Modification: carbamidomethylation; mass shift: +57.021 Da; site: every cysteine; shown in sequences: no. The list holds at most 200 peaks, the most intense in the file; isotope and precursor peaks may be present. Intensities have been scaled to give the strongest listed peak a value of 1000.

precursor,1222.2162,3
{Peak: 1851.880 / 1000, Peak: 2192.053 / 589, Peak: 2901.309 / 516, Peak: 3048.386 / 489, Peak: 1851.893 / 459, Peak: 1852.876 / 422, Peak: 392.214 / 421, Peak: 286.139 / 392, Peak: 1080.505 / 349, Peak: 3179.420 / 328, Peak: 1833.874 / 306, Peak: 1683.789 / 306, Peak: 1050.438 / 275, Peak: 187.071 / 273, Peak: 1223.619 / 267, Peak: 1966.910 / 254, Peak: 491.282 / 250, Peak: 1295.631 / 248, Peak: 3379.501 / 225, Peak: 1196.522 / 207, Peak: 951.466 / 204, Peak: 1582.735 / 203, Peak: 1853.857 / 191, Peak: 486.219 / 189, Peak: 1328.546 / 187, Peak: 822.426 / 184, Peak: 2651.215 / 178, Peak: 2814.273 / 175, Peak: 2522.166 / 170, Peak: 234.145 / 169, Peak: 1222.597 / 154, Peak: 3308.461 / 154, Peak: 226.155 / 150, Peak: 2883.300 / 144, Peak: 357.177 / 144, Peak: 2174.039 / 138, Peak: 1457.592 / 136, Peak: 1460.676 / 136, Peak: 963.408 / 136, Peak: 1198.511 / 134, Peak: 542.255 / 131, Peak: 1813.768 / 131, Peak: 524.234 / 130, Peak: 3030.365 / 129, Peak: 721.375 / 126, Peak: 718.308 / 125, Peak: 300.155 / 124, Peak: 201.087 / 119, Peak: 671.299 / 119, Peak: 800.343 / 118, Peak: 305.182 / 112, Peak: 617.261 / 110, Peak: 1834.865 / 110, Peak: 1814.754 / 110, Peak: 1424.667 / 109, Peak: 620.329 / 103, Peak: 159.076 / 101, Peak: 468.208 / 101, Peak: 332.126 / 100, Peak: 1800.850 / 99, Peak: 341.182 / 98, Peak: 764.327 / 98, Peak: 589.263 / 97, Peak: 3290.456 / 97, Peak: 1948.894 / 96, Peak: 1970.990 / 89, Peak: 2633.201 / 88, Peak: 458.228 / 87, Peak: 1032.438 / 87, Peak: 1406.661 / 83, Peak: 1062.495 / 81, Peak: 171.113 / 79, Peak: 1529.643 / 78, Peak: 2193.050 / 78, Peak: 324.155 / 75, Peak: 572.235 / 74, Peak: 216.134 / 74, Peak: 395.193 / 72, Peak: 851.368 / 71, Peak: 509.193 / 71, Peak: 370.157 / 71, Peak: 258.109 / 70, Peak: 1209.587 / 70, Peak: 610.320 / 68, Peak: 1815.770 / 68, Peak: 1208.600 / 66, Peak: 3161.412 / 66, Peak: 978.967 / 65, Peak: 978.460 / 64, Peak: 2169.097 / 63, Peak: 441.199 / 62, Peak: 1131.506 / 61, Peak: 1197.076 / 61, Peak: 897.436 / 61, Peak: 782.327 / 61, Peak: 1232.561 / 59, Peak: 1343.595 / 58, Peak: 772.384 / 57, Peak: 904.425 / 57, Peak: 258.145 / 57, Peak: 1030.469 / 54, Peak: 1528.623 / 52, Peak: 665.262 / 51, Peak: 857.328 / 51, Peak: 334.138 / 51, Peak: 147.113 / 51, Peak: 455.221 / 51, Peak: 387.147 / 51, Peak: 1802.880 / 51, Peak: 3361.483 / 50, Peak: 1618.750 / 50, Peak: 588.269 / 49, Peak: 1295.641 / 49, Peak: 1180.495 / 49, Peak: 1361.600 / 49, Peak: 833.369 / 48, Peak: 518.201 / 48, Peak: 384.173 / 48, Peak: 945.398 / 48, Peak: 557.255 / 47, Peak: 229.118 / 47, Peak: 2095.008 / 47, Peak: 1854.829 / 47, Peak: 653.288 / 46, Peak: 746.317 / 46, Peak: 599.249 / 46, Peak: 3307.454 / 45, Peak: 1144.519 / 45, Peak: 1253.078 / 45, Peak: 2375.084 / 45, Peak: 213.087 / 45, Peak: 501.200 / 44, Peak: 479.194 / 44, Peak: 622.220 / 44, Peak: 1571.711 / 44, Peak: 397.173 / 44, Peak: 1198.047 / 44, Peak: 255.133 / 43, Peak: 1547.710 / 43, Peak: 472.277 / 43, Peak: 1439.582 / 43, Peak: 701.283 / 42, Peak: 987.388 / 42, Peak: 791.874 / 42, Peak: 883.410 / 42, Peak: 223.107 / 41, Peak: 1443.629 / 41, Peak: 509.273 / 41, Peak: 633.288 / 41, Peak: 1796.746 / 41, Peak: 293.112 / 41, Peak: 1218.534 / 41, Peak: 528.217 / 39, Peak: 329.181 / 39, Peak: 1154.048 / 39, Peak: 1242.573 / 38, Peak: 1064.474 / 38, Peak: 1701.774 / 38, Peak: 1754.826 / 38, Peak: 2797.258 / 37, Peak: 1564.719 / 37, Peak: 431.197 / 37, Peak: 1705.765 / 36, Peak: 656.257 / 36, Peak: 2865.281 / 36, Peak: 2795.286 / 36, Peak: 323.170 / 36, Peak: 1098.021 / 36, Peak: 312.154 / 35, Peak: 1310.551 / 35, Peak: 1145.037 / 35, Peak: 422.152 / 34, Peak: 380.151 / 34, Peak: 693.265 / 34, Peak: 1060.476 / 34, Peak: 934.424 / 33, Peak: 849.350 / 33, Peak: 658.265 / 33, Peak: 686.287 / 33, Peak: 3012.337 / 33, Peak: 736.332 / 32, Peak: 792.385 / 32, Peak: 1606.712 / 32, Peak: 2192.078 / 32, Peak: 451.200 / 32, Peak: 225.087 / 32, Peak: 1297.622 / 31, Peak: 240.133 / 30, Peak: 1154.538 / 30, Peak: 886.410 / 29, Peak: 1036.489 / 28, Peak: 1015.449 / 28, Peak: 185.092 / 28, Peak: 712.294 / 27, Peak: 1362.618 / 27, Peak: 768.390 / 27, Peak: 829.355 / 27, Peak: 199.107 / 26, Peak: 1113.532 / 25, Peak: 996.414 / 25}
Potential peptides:
1. GEVAEMFSYEESNPKDPATGTESKEETTEVSASK 0.99
Modified residues: none | Formula: C153H238N38O64S | Matched intensity: 62% | Bond coverage: 30 of 33 | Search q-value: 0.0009 | Protein match: Minor histocompatibility antigen H13 (I79_008888, G3HEA9) | Organism: Cricetulus griseus
Assignments:
147.113 y1
159.076 a2
171.113 int VA
185.092 int DP-CO
187.071 b2
201.087 int AE
213.087 int DP
216.134 y2-H2O
226.155 int PK
229.118 int EV
234.145 y2
258.145 a3
286.139 b3
293.112 int YE
300.155 int EVA
305.182 y3
329.181 a4
332.126 int AEM
341.182 int PKD
357.177 b4
392.214 y4
431.197 int VAEM
455.221 int NPKD
458.228 a5
468.208 b5-H2O
479.194 int AEMF
486.219 b5
491.282 y5
509.273 int PKDPA
557.255 int PATGTE
589.263 a6
599.249 b6-H2O
610.320 int PKDPAT
617.261 b6
620.329 y6
721.375 y7
736.332 a7
746.317 b7-H2O
764.327 b7
791.874 y15(2+)
822.426 y8
951.466 y9
996.414 b9-H2O
1062.495 y10-H2O
1080.505 y10
1145.037 y22-NH3(2+)
1197.076 y23(2+)
1208.600 y11
1253.078 y24-NH3(2+)
1295.631 y12
1406.661 y13-H2O
1424.667 y13
1564.719 y15-H2O
1582.735 y15
1683.789 y16
1754.826 y17
1796.746 b16-NH3
1813.768 b16
1833.874 y18-H2O
1834.865 y18-H2O 13C
1851.880 y18
1852.876 y18 13C
1948.894 y19-H2O
1966.910 y19
2095.008 y20
2174.039 y21-H2O
2192.053 y21
2193.050 y21 13C
2522.166 y24
2633.201 y25-H2O
2651.215 y25
2797.258 y26-NH3
2814.273 y26
2883.300 y27-H2O
2901.309 y27
3030.365 y28-H2O
3048.386 y28
3161.412 y29-H2O
3179.420 y29
3290.456 y30-H2O
3308.461 y30
3361.483 y31-H2O
3379.501 y31

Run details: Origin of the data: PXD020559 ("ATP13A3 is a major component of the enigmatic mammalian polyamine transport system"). The sample analysed here came from Cricetulus griseus. Recorded for this sample: strain: CHO cells; material: cells; extract: membrane fraction. The proteins underwent trypsin digestion. The peptides were measured on Q Exactive HF. Fragment peaks have been charge-reduced to 1+ wherever their charge could be determined.